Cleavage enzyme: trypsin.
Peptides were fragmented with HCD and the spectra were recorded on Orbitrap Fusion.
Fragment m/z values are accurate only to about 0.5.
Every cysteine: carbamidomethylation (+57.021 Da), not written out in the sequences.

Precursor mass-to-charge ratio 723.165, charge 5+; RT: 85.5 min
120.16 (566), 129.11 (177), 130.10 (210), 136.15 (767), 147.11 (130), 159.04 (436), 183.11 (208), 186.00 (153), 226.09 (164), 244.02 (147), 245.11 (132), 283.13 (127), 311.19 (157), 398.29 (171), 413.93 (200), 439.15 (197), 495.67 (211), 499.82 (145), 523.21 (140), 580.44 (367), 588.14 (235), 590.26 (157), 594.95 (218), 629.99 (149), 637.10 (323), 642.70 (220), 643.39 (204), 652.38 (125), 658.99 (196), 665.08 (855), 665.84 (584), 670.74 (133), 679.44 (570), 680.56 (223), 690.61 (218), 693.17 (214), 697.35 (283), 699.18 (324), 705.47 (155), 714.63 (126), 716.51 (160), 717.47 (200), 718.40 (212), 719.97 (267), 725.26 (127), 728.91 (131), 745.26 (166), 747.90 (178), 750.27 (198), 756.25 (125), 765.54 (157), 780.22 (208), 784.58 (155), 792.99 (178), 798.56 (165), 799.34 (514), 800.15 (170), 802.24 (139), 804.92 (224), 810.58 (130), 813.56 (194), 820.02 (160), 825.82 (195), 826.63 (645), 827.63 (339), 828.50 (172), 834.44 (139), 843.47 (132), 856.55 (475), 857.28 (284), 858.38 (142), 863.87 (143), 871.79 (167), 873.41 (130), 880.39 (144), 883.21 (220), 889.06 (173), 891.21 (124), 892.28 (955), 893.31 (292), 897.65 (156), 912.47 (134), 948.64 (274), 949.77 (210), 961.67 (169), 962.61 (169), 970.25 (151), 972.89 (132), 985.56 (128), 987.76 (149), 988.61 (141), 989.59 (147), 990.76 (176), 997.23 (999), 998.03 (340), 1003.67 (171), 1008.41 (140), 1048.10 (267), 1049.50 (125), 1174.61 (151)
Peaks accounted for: 997.23 = y19^2, 892.28 = y17^2, 665.08 = y19^3, 136.15 = immonium Y, 826.63 = b8, 679.44 = b7, 120.16 = immonium F, 799.34 = y15^2, 856.55 = y16^2, 159.04 = immonium W, 580.44 = b6, 827.63 = b8 13C, 699.18 = y20^3, 948.64 = y18^2, 588.14 = b11^2, 680.56 = b7 13C, 643.39 = y6, 413.93 = b8^2, 129.11 = a1 or y1-H2O, 1174.61 = b11, 989.59 = b9, 810.58 = b15^2, 147.11 = y1
Candidate: RTPPAGVFYQGWSATPIAN(deam)GSLGHDIHHPRGDAK
Estimated confidence: fairly confident
Other possibilities: none found
Formula: C161H239N49O47; Calculated monoisotopic mass: 3610.7818 Da; Backbone bonds with an ion: 13 of 33; Neutral mass: 3610.789 Da